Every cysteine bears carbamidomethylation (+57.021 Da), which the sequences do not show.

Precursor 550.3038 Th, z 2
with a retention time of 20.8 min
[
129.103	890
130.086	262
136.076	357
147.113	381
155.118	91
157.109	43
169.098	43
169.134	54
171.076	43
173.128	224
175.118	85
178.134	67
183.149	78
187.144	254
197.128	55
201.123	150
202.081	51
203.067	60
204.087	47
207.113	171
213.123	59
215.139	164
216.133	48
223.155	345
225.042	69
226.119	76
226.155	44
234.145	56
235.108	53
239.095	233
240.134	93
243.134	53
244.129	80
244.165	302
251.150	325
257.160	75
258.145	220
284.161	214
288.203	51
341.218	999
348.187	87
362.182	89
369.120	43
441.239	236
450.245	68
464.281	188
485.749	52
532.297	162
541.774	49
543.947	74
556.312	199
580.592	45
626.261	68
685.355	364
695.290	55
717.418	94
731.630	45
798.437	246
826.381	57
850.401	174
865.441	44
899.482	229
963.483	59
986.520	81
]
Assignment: LSTLESQPPK (prob. 0.99)
Mods: none; Chemical formula: C48H82N12O17; Calculated monoisotopic mass: 1098.5921 Da; Precursor error: +0.9 ppm; Bond coverage: 8 of 9; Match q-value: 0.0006; Protein: FK506-binding protein 5 (fkbp5, Q54G21); Position in protein: 955-964; Observed mass: 1098.593 Da
Matched peaks:
147.11 y1
244.17 y2
341.22 y3
556.31 y5
685.36 y6
798.44 y7
899.48 y8
450.25 y8++
986.52 y9
201.12 b2
129.10 y1-H2O
130.09 y1-NH3
226.16 y2-H2O
441.24 y8-H2O++
284.16 b3-H2O
173.13 a2
187.14 internal TL-CO
197.13 internal TL-H2O
215.14 internal TL
226.12 internal QP
243.13 internal LE
Another precursor seems to contribute: HLEMDSIQK, charge 2, m/z 550.77; its peaks: b2 251.15, b5 626.26, b7 826.38, y7 850.40, y8 963.48

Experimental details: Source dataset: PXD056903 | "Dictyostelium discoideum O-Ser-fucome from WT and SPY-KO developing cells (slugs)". The origin of the sample is Dictyostelium discoideum. Protease: trypsin. Mass spectrometer Q Exactive Plus, fragmentation HCD.